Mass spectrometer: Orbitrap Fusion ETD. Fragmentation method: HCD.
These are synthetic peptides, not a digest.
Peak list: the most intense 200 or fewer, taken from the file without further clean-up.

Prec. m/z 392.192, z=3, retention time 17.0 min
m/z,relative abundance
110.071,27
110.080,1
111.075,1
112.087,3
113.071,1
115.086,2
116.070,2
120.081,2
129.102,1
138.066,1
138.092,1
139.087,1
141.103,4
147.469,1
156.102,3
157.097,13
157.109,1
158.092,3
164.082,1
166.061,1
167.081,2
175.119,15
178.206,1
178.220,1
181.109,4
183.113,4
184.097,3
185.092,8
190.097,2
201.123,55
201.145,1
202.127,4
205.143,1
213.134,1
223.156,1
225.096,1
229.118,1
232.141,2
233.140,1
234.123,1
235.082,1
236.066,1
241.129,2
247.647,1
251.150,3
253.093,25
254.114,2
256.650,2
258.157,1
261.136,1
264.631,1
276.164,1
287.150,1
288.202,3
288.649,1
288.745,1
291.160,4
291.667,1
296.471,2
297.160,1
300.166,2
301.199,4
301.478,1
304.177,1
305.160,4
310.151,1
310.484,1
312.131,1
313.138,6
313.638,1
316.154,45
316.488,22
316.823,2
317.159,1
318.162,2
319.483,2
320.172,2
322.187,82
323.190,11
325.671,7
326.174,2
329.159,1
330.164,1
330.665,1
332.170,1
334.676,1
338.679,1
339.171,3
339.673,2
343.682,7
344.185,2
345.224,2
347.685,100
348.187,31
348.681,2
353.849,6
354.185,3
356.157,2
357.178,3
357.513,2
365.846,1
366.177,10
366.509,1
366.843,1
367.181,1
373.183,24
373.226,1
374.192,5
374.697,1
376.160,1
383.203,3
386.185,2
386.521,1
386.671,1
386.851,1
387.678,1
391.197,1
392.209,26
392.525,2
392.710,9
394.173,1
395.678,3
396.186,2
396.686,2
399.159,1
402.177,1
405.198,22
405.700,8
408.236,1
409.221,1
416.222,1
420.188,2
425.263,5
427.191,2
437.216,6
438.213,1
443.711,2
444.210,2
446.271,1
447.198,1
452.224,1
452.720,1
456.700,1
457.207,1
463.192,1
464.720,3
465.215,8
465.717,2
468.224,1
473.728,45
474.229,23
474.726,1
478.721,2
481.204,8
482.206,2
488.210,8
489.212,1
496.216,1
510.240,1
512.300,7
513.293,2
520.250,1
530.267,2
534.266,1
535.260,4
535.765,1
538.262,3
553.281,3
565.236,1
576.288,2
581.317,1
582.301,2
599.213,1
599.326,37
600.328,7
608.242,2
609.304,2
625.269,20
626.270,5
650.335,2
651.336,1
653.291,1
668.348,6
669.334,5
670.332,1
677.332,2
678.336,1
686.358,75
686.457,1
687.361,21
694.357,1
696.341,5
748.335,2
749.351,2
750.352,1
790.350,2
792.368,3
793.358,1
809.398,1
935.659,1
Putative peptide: DLHDTRDFR
Chance of being right: 0.99
Mods: none
Formula: C49H75N17O17
Monoisotopic mass: 1173.5527 Da
Matched intensity: 61%
Bond coverage: 8 of 8
Ions assigned: y1 at 175.119, y2 at 322.187, y3 at 437.216, y4 2+ at 297.160, y5 at 694.357, y5 2+ at 347.685, y6 2+ at 405.198, y7 2+ at 473.728, y7 3+ at 316.154, y8 2+ at 530.267, y8 3+ at 353.849, b2 at 229.118, b3 at 366.177, b4 at 481.204, b7 2+ at 427.191, y1-H2O at 157.109, y1-NH3 at 158.092, y2-H2O at 304.177, y2-NH3 at 305.160, y3-NH3 at 420.188, y4-NH3 at 576.288, y4-NH3 2+ at 288.649, y5-NH3 at 677.332, y5-H2O 2+ at 338.679, y5-NH3 2+ at 339.171, y6-NH3 at 792.368, y7-H2O 2+ at 464.720, y7-NH3 2+ at 465.215, b4-H2O at 463.192, a2 at 201.123, parent-H2O 3+ at 386.185, LH-CO internal at 223.156, HD-CO internal at 225.096, LH internal at 251.150, HD internal at 253.093, TR internal at 258.157, DTR internal at 373.183, DTRD internal at 488.210, HDTR internal at 510.240, TRDF internal at 520.250, imm. H at 110.071, imm. R-NH3 at 112.087, imm. F at 120.081, imm. H isotope at 111.075, a2 isotope at 202.127, y7 3+ isotope at 316.488, y7 3+ 2nd isotope at 316.823, y7 3+ 3rd isotope at 317.159, y2 isotope at 323.190, y5-NH3 2+ isotope at 339.673, y5 2+ isotope at 348.187, y8 3+ isotope at 354.185, b3 isotope at 367.181, DTR internal isotope at 374.192, parent-H2O 3+ isotope at 386.521, parent-H2O 3+ 2nd isotope at 386.851, y6 2+ isotope at 405.700, y3 isotope at 438.213, y7-NH3 2+ isotope at 465.717, y7 2+ isotope at 474.229, y7 2+ 2nd isotope at 474.726, b4 isotope at 482.206, DTRD internal isotope at 489.212, y5-NH3 isotope at 678.336, y6-NH3 isotope at 793.358